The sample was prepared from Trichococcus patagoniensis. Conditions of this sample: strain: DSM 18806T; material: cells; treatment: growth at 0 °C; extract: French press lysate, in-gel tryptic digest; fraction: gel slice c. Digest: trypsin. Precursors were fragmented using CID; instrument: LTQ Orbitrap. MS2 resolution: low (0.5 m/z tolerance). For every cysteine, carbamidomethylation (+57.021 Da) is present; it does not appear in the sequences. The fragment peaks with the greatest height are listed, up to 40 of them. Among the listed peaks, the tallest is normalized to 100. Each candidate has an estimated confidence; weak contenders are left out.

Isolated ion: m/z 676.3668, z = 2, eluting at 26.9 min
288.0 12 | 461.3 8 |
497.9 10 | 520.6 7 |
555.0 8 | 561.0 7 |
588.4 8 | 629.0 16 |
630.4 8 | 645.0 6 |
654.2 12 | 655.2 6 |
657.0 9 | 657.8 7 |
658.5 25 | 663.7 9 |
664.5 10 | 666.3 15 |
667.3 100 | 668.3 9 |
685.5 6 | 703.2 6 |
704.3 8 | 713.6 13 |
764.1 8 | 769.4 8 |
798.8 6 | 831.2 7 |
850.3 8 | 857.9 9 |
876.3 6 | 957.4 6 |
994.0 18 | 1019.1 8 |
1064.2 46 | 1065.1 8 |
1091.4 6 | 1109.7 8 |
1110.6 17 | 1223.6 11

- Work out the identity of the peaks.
  288.0 = y(2)+ +IR; 850.3 = y(8)+; 1110.6 = y(10)+ +FL; 1223.6 = y(11)+ +L; 704.3 = b(6)+; 1064.2 = b(10)+; 667.3 = prec-H2O++; 1065.1 = b(10)+ isotope

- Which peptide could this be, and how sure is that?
  #1 KLFLSDSSADIR (prob. 99%)

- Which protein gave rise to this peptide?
  Tyrosine--tRNA ligase (tyrS, A0A2T5IPC6), residues 107 to 118.

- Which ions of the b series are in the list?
  b6 and b10.

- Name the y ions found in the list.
  y2, y8, y10 and y11.